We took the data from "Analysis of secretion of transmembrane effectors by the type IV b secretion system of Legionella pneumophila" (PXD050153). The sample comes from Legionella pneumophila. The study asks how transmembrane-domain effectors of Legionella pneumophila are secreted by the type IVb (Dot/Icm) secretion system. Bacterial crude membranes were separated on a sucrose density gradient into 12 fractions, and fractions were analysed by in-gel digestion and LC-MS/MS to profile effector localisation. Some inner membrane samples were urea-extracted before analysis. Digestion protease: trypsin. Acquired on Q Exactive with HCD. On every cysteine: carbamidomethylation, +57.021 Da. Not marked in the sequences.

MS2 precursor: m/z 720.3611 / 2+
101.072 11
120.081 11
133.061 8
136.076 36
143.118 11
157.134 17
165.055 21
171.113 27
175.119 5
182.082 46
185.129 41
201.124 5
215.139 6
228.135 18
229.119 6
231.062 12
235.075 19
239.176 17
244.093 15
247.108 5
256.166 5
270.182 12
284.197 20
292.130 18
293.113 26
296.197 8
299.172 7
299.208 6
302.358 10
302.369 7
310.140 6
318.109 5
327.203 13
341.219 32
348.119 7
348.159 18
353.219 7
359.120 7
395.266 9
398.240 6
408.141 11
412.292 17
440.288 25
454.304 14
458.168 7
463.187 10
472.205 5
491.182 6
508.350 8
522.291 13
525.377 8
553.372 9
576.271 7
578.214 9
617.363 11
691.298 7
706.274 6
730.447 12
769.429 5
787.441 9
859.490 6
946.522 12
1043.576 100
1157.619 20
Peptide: LAVGVLSM[Oxidation]IDDQY
Estimated probability: 99%
Theoretical neutral mass: 1438.7014 Da; Peptide ends: one end was not made by the enzyme
What each peak is: 182.08: y1; 310.14: y2; 185.13: b2; 284.20: b3; 341.22: b4; 440.29: b5; 553.37: b6; 787.44: b8; 292.13: y2-H2O; 293.11: y2-NH3; 408.14: y3-NH3; 769.43: b8-H2O; 157.13: a2; 412.29: a5; 525.38: a6; 228.14: internal AVG; 256.17: internal VGV; 270.18: internal GVL; 327.20: internal AVGV; 348.16: internal LSM[Oxidation]; 359.12: internal DDQ; 463.19: internal SM[Oxidation]ID; 472.21: internal IDDQ; 491.18: internal M[Oxidation]IDD; 101.07: imm Q; 136.08: imm Y